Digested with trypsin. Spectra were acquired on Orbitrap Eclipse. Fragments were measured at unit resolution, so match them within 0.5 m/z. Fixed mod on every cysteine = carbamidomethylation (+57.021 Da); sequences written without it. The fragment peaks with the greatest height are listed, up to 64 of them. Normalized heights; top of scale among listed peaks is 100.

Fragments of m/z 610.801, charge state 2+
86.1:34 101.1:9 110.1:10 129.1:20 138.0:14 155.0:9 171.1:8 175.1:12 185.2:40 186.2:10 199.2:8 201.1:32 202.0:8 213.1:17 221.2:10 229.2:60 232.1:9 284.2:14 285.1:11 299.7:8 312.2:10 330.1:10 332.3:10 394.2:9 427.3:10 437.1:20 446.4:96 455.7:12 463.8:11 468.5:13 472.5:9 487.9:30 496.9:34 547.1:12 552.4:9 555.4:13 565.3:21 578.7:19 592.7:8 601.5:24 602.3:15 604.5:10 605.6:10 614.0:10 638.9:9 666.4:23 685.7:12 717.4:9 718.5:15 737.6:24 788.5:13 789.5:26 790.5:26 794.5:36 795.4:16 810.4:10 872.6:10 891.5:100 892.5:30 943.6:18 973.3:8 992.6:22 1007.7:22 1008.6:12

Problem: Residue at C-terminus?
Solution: R (arginine).

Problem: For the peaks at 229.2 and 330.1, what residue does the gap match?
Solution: The peaks are 100.9 apart, matching threonine (T) with residue mass 101.0.

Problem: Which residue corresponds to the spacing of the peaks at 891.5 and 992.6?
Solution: Observed 101.1, residue mass 101.0, matched to threonine (T).

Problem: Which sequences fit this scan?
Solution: VETPGATSAMTR
Assignment confidence: 0.99
Could also be: -

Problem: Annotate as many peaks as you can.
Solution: 175.1 y1; 201.1 a2; 229.2 b2; 312.2 b3-H2O; 330.1 b3; 427.3 b4; 446.4 y9++; 487.9 y10-H2O++; 496.9 y10++; 555.4 b6; 565.3 y5; 666.4 y6; 737.6 y7; 794.5 y8; 795.4 y8 13C; 891.5 y9; 892.5 y9 13C; 992.6 y10

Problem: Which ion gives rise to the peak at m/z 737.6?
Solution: Ion y7 is the peak at m/z 737.6: the last 7 residues (ATSAMTR), charge 1+.